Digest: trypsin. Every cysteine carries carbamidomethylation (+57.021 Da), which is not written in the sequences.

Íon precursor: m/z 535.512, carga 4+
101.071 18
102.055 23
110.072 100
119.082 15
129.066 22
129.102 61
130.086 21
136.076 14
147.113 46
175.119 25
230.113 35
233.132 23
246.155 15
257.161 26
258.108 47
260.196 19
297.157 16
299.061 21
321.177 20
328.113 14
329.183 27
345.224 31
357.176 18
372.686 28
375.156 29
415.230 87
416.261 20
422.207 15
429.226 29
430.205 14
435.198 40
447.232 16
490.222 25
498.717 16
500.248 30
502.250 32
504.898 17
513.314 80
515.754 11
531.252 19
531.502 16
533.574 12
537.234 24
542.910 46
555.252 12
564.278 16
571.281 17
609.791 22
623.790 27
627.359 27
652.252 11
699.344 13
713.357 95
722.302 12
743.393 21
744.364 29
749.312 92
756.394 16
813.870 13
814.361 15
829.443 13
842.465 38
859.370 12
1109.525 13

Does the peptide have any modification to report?
Negative.

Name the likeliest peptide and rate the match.
ERDVAQCHLHHENPALGR - 99%

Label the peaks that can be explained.
101.071 -> Imm-Q | 102.055 -> a(1) | 110.072 -> Imm-H | 175.119 -> y(1) | 257.161 -> y(5)²⁺ | 345.224 -> y(3) | 416.261 -> y(4) | 447.232 -> y(8)²⁺ | 498.717 -> b(8)²⁺ | 500.248 -> b(4) | 504.898 -> b(12)³⁺ | 513.314 -> y(5) | 515.754 -> y(9)²⁺ | 531.252 -> parent-NH3⁴⁺ | 531.502 -> parent-NH3⁴⁺+i | 542.910 -> b(13)³⁺ | 555.252 -> b(9)²⁺ | 571.281 -> b(5) | 623.790 -> b(10)²⁺ | 627.359 -> y(6) | 699.344 -> b(6) | 756.394 -> y(7) | 813.870 -> b(13)²⁺ | 859.370 -> b(7) | 1109.525 -> b(9)
Probable co-eluting peptide: TRGDKGEIPDDMGSK, charge 3, m/z 535.92; its peaks: 147.113 -> y(1) | 422.207 -> y(4) | 430.205 -> b(4) | 537.234 -> y(5) | 744.364 -> b(7) | 749.312 -> y(7)